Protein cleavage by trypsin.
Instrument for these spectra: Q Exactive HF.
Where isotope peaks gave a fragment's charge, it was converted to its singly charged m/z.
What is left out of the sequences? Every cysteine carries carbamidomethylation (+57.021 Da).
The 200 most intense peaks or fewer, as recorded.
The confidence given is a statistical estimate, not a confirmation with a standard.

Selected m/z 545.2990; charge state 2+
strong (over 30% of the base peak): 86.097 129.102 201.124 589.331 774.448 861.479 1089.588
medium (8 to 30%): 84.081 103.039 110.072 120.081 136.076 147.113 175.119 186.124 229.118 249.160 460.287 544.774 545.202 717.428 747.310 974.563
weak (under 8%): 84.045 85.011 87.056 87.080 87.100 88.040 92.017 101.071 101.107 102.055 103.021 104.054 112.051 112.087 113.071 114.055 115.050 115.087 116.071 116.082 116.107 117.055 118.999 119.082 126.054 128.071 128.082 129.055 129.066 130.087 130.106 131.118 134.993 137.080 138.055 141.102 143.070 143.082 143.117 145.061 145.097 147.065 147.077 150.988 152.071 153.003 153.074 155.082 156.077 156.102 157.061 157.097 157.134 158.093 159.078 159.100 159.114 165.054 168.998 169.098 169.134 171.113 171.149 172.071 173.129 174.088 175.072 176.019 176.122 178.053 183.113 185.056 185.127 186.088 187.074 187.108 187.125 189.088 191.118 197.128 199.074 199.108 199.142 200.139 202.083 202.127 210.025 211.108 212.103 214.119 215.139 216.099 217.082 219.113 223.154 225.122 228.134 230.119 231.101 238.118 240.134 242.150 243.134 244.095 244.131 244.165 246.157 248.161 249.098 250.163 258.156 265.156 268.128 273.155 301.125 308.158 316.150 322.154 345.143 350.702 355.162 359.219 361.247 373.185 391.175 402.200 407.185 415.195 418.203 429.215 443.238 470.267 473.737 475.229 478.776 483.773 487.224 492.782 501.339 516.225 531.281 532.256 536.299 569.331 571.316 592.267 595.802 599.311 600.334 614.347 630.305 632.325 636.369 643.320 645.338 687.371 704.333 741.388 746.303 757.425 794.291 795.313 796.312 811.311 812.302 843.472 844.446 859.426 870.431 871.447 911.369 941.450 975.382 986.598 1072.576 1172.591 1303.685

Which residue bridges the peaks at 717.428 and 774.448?
The step is 57.020; glycine (G) has residue mass 57.021 and matches it.

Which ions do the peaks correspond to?
175.119 (y1 +R); 246.157 (y2 +A); 460.287 (y4 +TI); 589.331 (y5 +E); 717.428 (y6 +K); 359.219 (y6^2); 774.448 (y7 +G); 861.479 (y8 +S); 974.563 (y9 +L); 229.118 (b2 +DL); 316.150 (b3 +S); 630.305 (b6 +GKE); 844.446 (b8 +TI); 158.093 (y1-17); 571.316 (y5-18); 350.702 (y6-17^2); 757.425 (y7-17); 843.472 (y8-18); 478.776 (y9-18^2); 211.108 (b2-18); 355.162 (b4-18); 88.040 (a1); 201.124 (a2); 536.299 (prec-18^2); 1089.588 (prec); 145.061 (int. SG); 157.134 (int. IA-28); 185.127 (int. IA); 186.124 (int. GK); 197.128 (int. TI-18); 215.139 (int. TI); 273.155 (int. SGK); 402.200 (int. SGKE); 84.045 (imm(E-18)); 84.081 (imm(K-17)); 86.097 (imm(L/I)); 101.107 (imm(K)); 102.055 (imm(E)); 112.087 (imm(R-17)); 87.100 (imm(L/I) isotope); 176.122 (y1 isotope); 187.125 (int. GK isotope); 202.127 (a2 isotope); 230.119 (b2 isotope)

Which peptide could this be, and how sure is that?
DLSGKETIAR - 99%

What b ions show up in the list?
b2, b3, b6 and b8.